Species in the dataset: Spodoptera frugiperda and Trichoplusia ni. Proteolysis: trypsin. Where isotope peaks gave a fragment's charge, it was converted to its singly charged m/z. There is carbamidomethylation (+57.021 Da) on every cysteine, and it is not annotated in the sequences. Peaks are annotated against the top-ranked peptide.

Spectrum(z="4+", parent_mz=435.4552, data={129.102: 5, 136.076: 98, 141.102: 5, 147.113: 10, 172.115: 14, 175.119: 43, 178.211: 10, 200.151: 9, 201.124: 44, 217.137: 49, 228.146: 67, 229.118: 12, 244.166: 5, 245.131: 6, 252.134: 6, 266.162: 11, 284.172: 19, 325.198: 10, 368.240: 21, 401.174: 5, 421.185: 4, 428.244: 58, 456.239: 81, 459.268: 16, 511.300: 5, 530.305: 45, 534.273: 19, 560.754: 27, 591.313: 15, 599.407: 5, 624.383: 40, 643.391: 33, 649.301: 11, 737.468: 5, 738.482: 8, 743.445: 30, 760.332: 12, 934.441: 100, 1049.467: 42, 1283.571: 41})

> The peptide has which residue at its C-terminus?
R, arginine.

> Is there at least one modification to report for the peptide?
None.

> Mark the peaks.
y1 +R (175.119); y3 +MD (421.185); y4 +L (534.273); y5 +D (649.301); y7 +ER (934.441); y8 +D (1049.467); y9++ +A (560.754); y10 +Y (1283.571); b2 +RA (228.146); b3 +P (325.198); b4 +M (456.239); a2 (200.151); a4 (428.244); int DL-CO (201.124); int LM-CO (217.137); int DL (229.118); int LM (245.131); imm. Y (136.076)

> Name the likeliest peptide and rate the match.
{"RAPMYADERDLMDR": "99%"}

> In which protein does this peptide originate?
RNA-binding protein 4.1-like isoform X1 (LOC113504925, A0A7E5WR67, Trichoplusia ni), residues 207 to 220.